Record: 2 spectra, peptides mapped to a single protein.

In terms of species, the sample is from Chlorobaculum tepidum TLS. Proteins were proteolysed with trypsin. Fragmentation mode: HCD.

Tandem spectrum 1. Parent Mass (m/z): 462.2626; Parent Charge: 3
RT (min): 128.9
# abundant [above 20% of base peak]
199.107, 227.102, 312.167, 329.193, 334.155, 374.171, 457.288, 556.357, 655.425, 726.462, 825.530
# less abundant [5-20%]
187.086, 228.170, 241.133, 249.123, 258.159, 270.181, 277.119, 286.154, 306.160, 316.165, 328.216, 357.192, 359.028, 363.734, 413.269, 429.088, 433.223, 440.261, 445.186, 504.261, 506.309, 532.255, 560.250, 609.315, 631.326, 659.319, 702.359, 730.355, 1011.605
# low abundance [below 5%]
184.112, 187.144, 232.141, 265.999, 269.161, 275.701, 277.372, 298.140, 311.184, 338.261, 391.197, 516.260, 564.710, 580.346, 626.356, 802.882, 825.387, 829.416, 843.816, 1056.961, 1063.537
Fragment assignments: 199.107 a2 | 227.102 b2 | 228.170 int VK | 232.141 y2 | 249.123 int EF-CO | 258.159 int WV-CO | 270.181 int VAV | 277.119 int EF | 286.154 int WV | 306.160 int FW-CO | 311.184 y3-H2O | 312.167 y3-NH3 | 328.216 y6++ | 329.193 y3 | 334.155 int FW | 357.192 int WVA | 363.734 y7++ | 374.171 b3 | 413.269 y8++ | 433.223 int FWV | 440.261 y4-NH3 | 457.288 y4 | 504.261 int FWVA | 506.309 y9++ | 532.255 a4 | 556.357 y5 | 560.250 b4 | 631.326 a5 | 655.425 y6 | 659.319 b5 | 702.359 a6 | 726.462 y7 | 730.355 b6 | 825.530 y8 | 1011.605 y9
Best candidate: PEFWVAVVKPGR - firm

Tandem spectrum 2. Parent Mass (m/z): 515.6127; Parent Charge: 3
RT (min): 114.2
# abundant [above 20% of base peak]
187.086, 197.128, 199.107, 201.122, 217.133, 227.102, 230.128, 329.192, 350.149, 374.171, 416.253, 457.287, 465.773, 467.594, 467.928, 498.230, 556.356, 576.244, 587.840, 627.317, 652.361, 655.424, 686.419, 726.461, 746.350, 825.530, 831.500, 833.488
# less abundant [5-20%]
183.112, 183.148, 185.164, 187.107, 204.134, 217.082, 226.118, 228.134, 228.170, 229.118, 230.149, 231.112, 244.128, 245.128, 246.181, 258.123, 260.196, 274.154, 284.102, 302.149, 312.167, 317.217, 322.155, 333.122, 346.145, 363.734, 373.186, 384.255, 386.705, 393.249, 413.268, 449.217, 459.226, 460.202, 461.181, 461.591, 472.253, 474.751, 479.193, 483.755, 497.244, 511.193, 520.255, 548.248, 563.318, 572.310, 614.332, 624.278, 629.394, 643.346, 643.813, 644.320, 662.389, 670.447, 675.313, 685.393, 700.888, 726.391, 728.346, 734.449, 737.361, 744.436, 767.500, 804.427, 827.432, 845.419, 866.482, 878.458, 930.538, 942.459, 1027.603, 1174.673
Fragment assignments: 312.167 y3-NH3 | 329.192 y3 | 363.734 y7++ | 373.186 int W(ox)VA | 374.171 int PEF | 413.268 y8++ | 449.217 int FW(ox)V | 457.287 y4 | 461.181 int EFW(ox)-H2O | 467.594 y12+++ | 467.928 y12+++ 13C | 472.253 int W(ox)VAV | 479.193 int EFW(ox) | 520.255 int FW(ox)VA | 556.356 y5 | 576.244 int PEFW(ox) | 587.840 y10++ | 652.361 y11++ | 655.424 y6 | 675.313 int PEFW(ox)V | 700.888 y12++ | 726.461 y7 | 746.350 int PEFW(ox)VA | 825.530 y8 | 1027.603 y9 | 1174.673 y10
Best candidate: GSPEFW(ox)VAVVKPGR - good

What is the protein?
Large ribosomal subunit protein uL16 (rplP, Q8KAH9).

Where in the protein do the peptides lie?
GSPEFWVAVVKPGR (88-101), PEFWVAVVKPGR (90-101).

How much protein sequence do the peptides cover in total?
14 of 139 residues; coverage 10%.